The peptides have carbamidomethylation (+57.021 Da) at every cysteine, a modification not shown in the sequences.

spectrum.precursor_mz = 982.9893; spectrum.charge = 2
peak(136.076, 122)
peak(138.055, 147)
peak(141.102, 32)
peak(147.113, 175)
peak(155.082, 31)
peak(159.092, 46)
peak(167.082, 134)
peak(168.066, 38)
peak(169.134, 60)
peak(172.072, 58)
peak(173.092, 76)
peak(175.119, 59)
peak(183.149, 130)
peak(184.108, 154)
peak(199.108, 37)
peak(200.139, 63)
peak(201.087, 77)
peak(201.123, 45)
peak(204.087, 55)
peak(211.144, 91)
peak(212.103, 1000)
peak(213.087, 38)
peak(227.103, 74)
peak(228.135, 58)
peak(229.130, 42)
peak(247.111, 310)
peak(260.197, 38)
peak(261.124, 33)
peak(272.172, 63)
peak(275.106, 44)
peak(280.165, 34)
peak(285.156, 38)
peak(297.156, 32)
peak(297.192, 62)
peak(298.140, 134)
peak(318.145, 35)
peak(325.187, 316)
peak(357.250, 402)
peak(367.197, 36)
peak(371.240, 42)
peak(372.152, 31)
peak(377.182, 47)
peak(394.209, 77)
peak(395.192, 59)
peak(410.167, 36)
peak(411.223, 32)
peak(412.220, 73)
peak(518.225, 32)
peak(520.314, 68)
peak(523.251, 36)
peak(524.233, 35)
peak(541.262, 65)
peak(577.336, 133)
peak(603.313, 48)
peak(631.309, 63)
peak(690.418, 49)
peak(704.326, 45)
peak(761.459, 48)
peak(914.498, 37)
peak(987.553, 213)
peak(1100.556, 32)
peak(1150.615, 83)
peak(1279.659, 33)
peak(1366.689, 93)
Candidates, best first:
#1 CIPN[Deamidated]LSEYPEAIGYPIK, 45%
Observed mass: 1963.964 Da
Fragment matches: y3 at 357.250, y9 at 987.553, y1 at 147.113, internal-PEA at 298.140, y5 at 577.336, immonium Y at 136.076, y12 at 1366.689, y10 at 1150.615, y4 at 520.314, internal-PEAIGY at 631.309, y6 at 690.418, y7 at 761.459, y2 at 260.197, internal-GYP at 318.145, y11 at 1279.659, internal-PEAI at 411.223

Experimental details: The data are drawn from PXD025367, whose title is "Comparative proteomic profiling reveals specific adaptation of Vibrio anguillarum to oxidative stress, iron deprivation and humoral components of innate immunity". Sample conditions: organism: Vibrio anguillarum. Enzyme: trypsin. Fragmentation was carried out by HCD, with Q Exactive as the instrument.